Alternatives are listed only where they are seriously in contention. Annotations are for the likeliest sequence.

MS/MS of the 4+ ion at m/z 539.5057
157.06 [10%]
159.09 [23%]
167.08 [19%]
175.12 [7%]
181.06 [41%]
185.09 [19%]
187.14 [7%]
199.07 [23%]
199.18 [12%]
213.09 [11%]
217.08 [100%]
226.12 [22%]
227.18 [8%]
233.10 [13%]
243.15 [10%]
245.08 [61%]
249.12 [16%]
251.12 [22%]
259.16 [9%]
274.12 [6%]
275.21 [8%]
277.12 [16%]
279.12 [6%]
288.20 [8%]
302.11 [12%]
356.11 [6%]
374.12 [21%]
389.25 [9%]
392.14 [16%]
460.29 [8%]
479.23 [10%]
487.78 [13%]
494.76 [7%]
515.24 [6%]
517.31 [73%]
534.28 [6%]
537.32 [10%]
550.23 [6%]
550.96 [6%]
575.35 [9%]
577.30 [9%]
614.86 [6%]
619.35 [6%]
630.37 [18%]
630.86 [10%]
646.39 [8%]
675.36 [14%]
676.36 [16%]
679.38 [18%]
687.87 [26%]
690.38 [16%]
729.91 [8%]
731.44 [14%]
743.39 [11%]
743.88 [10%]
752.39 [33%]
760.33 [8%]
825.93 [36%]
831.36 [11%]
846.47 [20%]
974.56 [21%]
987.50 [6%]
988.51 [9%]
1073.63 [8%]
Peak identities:
275.21	y2
389.25	y3
460.29	y4
517.31	y5
259.16	y5^2+
731.44	y7
846.47	y8
974.56	y9
487.78	y9^2+
1073.63	y10
537.32	y10^2+
687.87	y12^2+
752.39	y13^2+
825.93	y14^2+
550.96	y14^3+
245.08	b2
374.12	b3
743.39	y13-18^2+
743.88	y13-17^2+
356.11	b3-18
217.08	a2
243.15	int. NK
249.12	int. FE-28
251.12	int. MF-28
274.12	int. DW-28
277.12	int. FE
279.12	int. MF
302.11	int. DW
392.14	int. FED
159.09	immonium W
Candidates:
  DEEMFEDWVKDTIGANKK [0.99]
Elemental formula: C94H143N23O33S
Calculated mass: 2153.9939 Da
Species: Nematostella vectensis
Observed mass: 2153.994 Da
Stretches of unproven order: D1-E2, D7-W8, T12-I13

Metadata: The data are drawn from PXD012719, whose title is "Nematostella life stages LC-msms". The sample comes from Nematostella vectensis. Proteins were subjected to digestion with trypsin. Note that the data were acquired on Q Exactive with HCD fragmentation.